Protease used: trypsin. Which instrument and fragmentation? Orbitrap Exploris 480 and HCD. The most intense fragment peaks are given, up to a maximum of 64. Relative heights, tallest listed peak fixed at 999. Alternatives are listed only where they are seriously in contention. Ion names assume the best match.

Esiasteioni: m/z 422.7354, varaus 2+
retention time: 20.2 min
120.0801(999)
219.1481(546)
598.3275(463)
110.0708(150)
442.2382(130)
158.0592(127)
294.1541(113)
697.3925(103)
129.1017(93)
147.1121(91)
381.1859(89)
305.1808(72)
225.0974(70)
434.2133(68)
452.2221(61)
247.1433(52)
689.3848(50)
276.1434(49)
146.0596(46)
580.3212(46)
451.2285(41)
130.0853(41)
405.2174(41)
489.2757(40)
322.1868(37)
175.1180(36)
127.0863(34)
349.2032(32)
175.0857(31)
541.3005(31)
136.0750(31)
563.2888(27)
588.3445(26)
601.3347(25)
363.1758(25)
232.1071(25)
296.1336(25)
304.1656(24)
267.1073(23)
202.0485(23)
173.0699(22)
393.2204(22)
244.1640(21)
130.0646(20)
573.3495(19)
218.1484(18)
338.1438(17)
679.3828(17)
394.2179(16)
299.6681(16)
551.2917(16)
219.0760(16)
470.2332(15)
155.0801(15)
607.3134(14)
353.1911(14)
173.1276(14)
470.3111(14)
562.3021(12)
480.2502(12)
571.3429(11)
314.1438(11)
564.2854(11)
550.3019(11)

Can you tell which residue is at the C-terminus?
K (lysine).

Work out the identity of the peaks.
147.1121 [y1 +K] | 218.1484 [y2 +A] | 305.1808 [y3 +S] | 442.2382 [y4 +H] | 541.3005 [y5 +V] | 598.3275 [y6 +G] | 299.6681 [y6^2] | 697.3925 [y7 +V] | 349.2032 [y7^2] | 247.1433 [b2 +FV] | 304.1656 [b3 +G] | 129.1017 [y1-18] | 130.0853 [y1-17] | 580.3212 [y6-18] | 679.3828 [y7-18] | 219.1481 [a2] | 225.0974 [int HS] | 294.1541 [int GVH] | 296.1336 [int HSA] | 381.1859 [int GVHS] | 393.2204 [int VGVH] | 110.0708 [Imm-H] | 120.0801 [Imm-F]

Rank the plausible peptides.
FVGVHSAK (99%)